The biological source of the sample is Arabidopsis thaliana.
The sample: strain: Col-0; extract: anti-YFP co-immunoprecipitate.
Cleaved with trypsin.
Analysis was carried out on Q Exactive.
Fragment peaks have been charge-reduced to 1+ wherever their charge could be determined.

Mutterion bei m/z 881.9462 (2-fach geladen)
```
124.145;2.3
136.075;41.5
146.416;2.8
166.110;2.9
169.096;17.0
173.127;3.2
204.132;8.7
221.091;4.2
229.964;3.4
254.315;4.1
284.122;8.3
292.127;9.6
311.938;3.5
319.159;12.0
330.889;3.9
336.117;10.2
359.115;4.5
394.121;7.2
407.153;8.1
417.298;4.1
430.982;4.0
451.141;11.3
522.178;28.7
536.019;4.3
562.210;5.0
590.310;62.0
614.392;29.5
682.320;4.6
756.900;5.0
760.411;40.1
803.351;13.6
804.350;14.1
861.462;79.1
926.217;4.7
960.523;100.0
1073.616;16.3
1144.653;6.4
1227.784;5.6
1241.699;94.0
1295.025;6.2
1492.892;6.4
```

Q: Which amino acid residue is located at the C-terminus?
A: Lysine (K)

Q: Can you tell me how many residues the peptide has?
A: 18 residues long.

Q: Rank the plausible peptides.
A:
  AGYDDPAIVTGIGTIDGK	99%

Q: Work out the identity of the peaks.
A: 136.08: imm Y, 169.10: internal PA, 204.13: y2, 221.09: internal GY, 284.12: internal DPA, 292.13: b3, 319.16: y3, 336.12: internal GYD, 394.12: internal YDD, 407.15: b4, 451.14: internal GYDD, 522.18: b5, 590.31: y6, 760.41: y8, 803.35: b8, 804.35: b8 M+1, 861.46: y9, 960.52: y10, 1073.62: y11, 1144.65: y12, 1241.70: y13

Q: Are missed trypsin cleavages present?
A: Zero missed sites.

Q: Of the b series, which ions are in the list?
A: b3, b4, b5 and b8.

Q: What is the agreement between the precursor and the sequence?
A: Calculated m/z 881.9465 implies an error of -0.4 ppm.